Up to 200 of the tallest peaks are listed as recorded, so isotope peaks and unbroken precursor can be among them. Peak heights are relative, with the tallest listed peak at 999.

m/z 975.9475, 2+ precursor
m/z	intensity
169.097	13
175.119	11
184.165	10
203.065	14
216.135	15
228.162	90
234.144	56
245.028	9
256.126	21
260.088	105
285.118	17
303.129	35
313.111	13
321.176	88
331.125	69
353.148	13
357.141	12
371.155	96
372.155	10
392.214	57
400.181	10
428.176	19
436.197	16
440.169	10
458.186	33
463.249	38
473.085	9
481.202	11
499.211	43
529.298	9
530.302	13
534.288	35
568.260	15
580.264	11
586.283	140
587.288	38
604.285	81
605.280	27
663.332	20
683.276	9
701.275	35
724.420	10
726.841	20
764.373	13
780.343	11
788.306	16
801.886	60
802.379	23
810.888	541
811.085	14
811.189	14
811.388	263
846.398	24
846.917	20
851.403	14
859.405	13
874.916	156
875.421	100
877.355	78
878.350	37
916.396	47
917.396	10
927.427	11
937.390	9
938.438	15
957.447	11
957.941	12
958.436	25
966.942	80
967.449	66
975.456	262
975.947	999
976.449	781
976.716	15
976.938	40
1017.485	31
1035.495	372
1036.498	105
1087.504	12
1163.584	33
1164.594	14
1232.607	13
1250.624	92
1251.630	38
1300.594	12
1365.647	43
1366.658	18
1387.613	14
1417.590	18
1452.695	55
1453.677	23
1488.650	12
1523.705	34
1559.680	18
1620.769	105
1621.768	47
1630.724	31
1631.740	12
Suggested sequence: SDGAPASDSKPSSTEAAASSK - almost certain
Chemical formula: C77H127N23O36 | Theoretical neutral mass: 1949.8814 Da | Share of listed intensity explained: 84% | Measured neutral mass: 1949.880 Da | Residues the ladder does not order: S1-D2, S20-K21
Peak assignments:
* 234.144 = y2
* 321.176 = y3
* 392.214 = y4
* 463.249 = y5
* 534.288 = y6
* 663.332 = y7
* 764.373 = y8
* 851.403 = y9
* 938.438 = y10
* 1035.495 = y11
* 1163.584 = y12
* 1250.624 = y13
* 1365.647 = y14
* 1452.695 = y15
* 726.841 = y15^2+
* 1523.705 = y16
* 1620.769 = y17
* 810.888 = y17^2+
* 846.398 = y18^2+
* 874.916 = y19^2+
* 203.065 = b2
* 260.088 = b3
* 331.125 = b4
* 428.176 = b5
* 499.211 = b6
* 701.275 = b8
* 788.306 = b9
* 916.396 = b10
* 1417.590 = b15
* 1488.650 = b16
* 1559.680 = b17
* 780.343 = b17^2+
* 1630.724 = b18
* 216.135 = y2-18
* 1017.485 = y11-18
* 1232.607 = y13-18
* 801.886 = y17-18^2+
* 313.111 = b4-18
* 481.202 = b6-18
* 303.129 = a4
* 400.181 = a5
* 966.942 = precursor-18^2+
* 975.947 = precursor^2+
* 169.097 = internal AP
* 256.126 = internal PAS
* 371.155 = internal PASD
* 458.186 = internal PASDS
* 586.283 = internal PASDSK
* 372.155 = internal PASD iso1
* 587.288 = internal PASDSK iso1
* 811.388 = y17^2+ iso1
* 875.421 = y19^2+ iso1
* 917.396 = b10 iso1
* 967.449 = precursor-18^2+ iso1
* 976.449 = precursor^2+ iso1
* 1036.498 = y11 iso1
* 1164.594 = y12 iso1
* 1251.630 = y13 iso1
* 1366.658 = y14 iso1
* 1621.768 = y17 iso1
* 1631.740 = b18 iso1

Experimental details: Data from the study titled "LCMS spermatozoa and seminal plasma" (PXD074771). Organism of origin: Equus caballus. Paired proteomic comparison of seminal plasma and spermatozoa fractions obtained from the same ejaculates of adult stallions. The aim is to compare abundance-based functional specialization between the two semen compartments. Sample conditions: material: seminal plasma. Enzymatic digestion was performed using trypsin. Spectra from Q Exactive HF, fragmentation method HCD.